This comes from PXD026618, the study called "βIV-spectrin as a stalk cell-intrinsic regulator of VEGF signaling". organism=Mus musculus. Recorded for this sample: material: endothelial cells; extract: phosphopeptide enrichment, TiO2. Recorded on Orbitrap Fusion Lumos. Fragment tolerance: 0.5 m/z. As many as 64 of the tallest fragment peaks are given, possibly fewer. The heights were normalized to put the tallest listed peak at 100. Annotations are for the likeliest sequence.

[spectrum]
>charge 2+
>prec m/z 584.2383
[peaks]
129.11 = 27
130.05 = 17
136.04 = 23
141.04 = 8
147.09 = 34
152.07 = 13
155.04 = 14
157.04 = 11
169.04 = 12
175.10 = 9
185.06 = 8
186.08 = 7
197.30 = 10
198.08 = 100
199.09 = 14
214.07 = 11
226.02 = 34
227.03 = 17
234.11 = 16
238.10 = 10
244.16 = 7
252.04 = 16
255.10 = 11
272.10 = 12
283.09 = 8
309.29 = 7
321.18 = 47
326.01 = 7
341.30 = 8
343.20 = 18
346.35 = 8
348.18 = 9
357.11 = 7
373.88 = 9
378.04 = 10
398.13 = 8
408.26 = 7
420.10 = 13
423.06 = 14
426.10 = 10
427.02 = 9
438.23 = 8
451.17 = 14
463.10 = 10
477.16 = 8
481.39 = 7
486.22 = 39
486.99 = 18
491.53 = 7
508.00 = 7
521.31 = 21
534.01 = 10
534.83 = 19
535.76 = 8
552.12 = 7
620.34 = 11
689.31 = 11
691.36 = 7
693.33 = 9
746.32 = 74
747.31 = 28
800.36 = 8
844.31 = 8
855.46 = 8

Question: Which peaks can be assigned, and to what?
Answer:
| m/z | ion |
|---|---|
| 147.09 | y1 |
| 234.11 | y2 |
| 321.18 | y3 |
| 420.10 | y4 |
| 521.31 | y5 |
| 620.34 | y6 |
| 844.31 | y8 |
| 129.11 | y1-18 |
| 689.31 | y7-98 |
| 746.32 | y8-98 |
| 226.02 | b3-98 |
| 283.09 | b4-98 |
| 747.31 | y8-98 M+1 |

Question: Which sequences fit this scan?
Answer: GS[Phospho]VGS[Phospho]VTVSSK
ID confidence: 99%

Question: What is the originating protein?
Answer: Protein EFR3 homolog A (Efr3a, Q8BG67), residues 359 to 369.

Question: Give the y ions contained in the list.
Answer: y1, y2, y3, y4, y5, y6 and y8.

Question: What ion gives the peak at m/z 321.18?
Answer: Identity of m/z 321.18: y3 - the last 3 residues (SSK), charge 1+.